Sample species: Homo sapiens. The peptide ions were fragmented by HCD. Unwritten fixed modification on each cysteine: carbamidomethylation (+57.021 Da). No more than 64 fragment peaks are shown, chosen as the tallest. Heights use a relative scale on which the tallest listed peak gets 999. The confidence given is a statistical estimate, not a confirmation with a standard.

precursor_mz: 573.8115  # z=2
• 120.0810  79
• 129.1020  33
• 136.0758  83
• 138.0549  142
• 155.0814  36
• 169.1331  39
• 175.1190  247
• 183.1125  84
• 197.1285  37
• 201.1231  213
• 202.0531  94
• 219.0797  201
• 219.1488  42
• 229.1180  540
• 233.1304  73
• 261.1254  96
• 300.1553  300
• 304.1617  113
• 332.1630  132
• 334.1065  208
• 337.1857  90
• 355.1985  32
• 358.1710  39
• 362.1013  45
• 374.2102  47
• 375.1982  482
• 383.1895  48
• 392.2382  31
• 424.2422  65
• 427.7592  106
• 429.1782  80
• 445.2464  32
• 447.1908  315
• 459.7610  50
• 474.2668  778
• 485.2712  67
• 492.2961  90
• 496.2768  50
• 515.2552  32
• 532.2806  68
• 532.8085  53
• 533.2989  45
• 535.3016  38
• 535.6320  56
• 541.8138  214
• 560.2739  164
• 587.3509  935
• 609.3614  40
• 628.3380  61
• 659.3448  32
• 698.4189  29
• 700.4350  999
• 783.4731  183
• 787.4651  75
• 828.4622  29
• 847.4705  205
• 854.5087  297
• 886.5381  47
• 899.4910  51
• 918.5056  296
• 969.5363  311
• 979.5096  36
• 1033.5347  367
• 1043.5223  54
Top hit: IDAM(ox)LLVAER 99%
Precursor error: -2.6 ppm; Explained intensity: 84%; Bonds covered: 9 of 9; Protein match: Glypican-6 (GPC6, Q9Y625); Neutral mass: 1145.608 Da
Ions assigned: 175.1190 is y(1), 304.1617 is y(2), 375.1982 is y(3), 474.2668 is y(4), 587.3509 is y(5), 700.4350 is y(6), 847.4705 is y(7), 424.2422 is y(7) 2+, 918.5056 is y(8), 459.7610 is y(8) 2+, 1033.5347 is y(9), 229.1180 is b(2), 300.1553 is b(3), 447.1908 is b(4), 560.2739 is b(5), 358.1710 is y(3)-NH3, 783.4731 is y(7)-CH4SO, 392.2382 is y(7)-CH4SO 2+, 854.5087 is y(8)-CH4SO, 427.7592 is y(8)-CH4SO 2+, 969.5363 is y(9)-CH4SO, 383.1895 is b(4)-CH4SO, 429.1782 is b(4)-H2O, 496.2768 is b(5)-CH4SO, 609.3614 is b(6)-CH4SO, 201.1231 is a(2), 532.2806 is a(5), 541.8138 is parent-CH4SO 2+, 219.0797 is AM(ox) internal, 233.1304 is M(ox)L-CO internal, 261.1254 is M(ox)L internal, 332.1630 is AM(ox)L internal, 334.1065 is DAM(ox) internal, 374.2102 is M(ox)LL internal, 445.2464 is AM(ox)LL internal